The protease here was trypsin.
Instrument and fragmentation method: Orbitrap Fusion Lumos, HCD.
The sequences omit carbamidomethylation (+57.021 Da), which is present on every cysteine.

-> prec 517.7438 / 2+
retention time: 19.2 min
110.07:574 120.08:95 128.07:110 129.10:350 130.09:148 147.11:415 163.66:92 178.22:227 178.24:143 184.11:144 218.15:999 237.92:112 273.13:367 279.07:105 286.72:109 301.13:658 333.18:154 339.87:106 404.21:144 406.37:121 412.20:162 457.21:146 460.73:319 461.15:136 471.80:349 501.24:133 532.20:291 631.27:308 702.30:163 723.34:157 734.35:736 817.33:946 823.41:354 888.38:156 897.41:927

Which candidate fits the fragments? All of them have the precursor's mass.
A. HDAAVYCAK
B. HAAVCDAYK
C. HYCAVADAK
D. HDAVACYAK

Which one? C, HYCAVADAK. Matched fragment ions of the b and y series: 5 for A, 3 for B, 13 for C and 5 for D.

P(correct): 99%
Assignments: 110.07 (imm(H)) | 129.10 (y1-H2O) | 130.09 (y1-NH3) | 147.11 (y1) | 218.15 (y2) | 273.13 (a2) | 301.13 (b2) | 333.18 (y3) | 404.21 (y4) | 461.15 (b3) | 532.20 (b4) | 631.27 (b5) | 702.30 (b6) | 734.35 (y7) | 817.33 (b7) | 888.38 (b8) | 897.41 (y8)